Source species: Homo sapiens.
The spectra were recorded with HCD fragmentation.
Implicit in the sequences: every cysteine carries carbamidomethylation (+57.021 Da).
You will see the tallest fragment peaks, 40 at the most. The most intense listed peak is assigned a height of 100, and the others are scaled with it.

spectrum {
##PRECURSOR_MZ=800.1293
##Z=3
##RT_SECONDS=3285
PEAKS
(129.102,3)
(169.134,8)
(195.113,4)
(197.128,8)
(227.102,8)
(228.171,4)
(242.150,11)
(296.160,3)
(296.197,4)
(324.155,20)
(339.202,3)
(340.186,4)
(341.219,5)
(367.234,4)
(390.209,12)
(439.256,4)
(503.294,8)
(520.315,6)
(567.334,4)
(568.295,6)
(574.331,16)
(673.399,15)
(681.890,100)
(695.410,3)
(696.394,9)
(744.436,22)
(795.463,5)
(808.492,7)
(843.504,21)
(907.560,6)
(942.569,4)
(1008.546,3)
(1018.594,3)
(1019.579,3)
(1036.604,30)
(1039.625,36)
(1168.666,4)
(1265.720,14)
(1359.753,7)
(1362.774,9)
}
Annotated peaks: int. PV-CO at 169.134, int. PP at 195.113, int. PV at 197.128, int. EP at 227.102, int. VK at 228.171, b2 at 242.150, int. PVV at 296.197, int. EPP at 324.155, int. PLQ[Deamidated] at 340.186, b3 at 341.219, int. PVVA at 367.234, y4 at 390.209, int. PLQ[Deamidated]V at 439.256, y5 at 503.294, y11++ at 520.315, b10++ at 567.334, int. PLQ[Deamidated]VE at 568.295, y6 at 574.331, y7 at 673.399, y14++ at 681.890, y8 at 744.436, b7 at 808.492, y9 at 843.504, b8 at 907.560, y10 at 942.569, b9-H2O at 1018.594, b9-NH3 at 1019.579, b9 at 1036.604, y11 at 1039.625, y12 at 1168.666, y13 at 1265.720, b12 at 1359.753, y14 at 1362.774
First choice: LQVKPLQ[Deamidated]VEPPEPVVAVALGASR [0.99]
Modified residues: deamidation on Q7
Elemental formula: C109H184N28O32
Theoretical neutral mass: 2397.3631 Da
From protein: Mucosal addressin cell adhesion molecule 1 (MADCAM1, Q13477)
Species: Homo sapiens
Measured neutral mass: 2397.366 Da
Order not fixed by the main ion series: L1-Q2, K4-Q7, G20-R23